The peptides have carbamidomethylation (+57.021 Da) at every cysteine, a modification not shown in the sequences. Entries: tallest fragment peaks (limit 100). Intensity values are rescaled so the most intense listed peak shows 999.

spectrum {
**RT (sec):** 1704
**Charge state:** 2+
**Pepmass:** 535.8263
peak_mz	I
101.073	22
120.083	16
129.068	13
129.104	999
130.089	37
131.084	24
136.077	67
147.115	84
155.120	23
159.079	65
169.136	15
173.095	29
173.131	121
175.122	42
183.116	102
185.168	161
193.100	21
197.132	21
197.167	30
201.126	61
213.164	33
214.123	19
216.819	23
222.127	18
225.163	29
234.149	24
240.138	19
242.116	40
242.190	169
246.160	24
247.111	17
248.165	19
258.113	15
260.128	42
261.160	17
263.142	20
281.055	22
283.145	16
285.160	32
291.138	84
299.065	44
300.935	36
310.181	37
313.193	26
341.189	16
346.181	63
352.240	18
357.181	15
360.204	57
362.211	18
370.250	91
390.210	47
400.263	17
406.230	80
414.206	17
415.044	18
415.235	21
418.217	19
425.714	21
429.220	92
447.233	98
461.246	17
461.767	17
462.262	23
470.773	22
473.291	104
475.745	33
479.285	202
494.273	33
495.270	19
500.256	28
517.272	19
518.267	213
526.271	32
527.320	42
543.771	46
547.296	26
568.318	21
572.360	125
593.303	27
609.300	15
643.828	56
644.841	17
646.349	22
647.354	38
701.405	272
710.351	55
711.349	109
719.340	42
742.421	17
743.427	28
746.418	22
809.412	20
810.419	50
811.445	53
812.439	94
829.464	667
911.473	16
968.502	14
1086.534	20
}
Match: LKQEVLNAR 99%
Mods: none | Elemental formula: C46H83N15O14 | Monoisotopic mass: 1069.6244 Da | Error: +12.7 ppm | Matched intensity: 33% | Cleavages seen: 8 of 8 | Precursor neutral mass: 1069.638 Da
Fragment annotation: 101.073: Imm-Q | 175.122: y1 | 225.163: b2-NH3 | 242.190: b2 | 246.160: y2 | 352.240: b3-H2O | 357.181: internal QEV | 360.204: y3 | 370.250: b3 | 406.230: y7-H2O 2+ | 415.235: y7 2+ | 470.773: y8-NH3 2+ | 473.291: y4 | 479.285: y8 2+ | 572.360: y5 | 701.405: y6 | 812.439: y7-NH3 | 829.464: y7
Likely co-fragmented peptide: TGTVTM(ox)DVTK/2 at m/z 534.77, with 147.115: y1 | 159.079: b2 | 248.165: y2 | 260.128: b3 | 462.262: y4 | 609.300: y5 | 710.351: y6

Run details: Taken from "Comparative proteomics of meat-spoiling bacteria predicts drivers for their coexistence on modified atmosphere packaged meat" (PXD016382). Sample conditions: material: bacterial cells; medium: meat simulation medium; time: exponential growth phase. The peptides come from proteins digested with trypsin. Fragmentation was carried out by HCD, with Q Exactive HF-X as the instrument.